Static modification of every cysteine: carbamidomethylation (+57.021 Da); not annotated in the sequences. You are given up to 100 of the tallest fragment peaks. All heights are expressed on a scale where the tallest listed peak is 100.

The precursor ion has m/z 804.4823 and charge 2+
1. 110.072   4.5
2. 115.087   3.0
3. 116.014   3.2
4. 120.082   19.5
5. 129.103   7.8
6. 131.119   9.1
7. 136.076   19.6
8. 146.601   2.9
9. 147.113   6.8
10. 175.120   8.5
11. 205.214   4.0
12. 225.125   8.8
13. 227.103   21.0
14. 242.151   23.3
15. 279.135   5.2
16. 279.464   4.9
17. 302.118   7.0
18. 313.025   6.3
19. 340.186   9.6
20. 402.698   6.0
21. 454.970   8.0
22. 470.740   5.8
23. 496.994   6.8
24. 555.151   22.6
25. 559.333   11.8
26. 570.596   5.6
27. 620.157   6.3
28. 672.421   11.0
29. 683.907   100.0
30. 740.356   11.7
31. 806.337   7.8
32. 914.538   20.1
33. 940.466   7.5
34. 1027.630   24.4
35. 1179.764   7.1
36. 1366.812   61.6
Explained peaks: 175.120 is y1, 559.333 is y4, 672.421 is y5, 914.538 is y7, 1027.630 is y8, 1366.812 is y11, 683.907 is y11++, 242.151 is b2, 225.125 is b2-NH3, 227.103 is PE internal, 340.186 is PEI internal
Peptide matches: {"IQPEILELIKQQR": "99%"}
Formula: C72H126N20O21
Explained intensity: 60%
Neutral mass: 1606.950 Da
Stretches of unproven order: I1-Q2, P3-I5, E7-L8, K10-Q12

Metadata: Sampled organism(s): Homo sapiens. Protein cleavage by trypsin. The spectra were recorded with HCD fragmentation.